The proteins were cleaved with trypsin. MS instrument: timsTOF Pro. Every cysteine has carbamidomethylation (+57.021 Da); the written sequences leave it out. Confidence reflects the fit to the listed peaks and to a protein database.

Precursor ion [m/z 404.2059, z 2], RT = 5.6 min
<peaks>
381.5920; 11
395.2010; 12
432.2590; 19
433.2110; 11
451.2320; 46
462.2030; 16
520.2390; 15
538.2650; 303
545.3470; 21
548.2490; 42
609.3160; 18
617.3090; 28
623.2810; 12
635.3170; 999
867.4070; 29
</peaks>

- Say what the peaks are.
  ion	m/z
y3+	451.2320
y4+	538.2650
y5+	635.3170
y3-H2O+	433.2110
y5-H2O+	617.3090
parent-H2O++	395.2010

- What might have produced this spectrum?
  ATPSFER
ID confidence: very high

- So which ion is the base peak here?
  m/z 635.3170 is labelled y5+, which refers to the last 5 residues (PSFER), charge 1+.

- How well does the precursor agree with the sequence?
  Theoretical m/z = 404.2034, thus error = +6.2 ppm.

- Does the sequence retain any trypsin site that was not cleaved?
  No.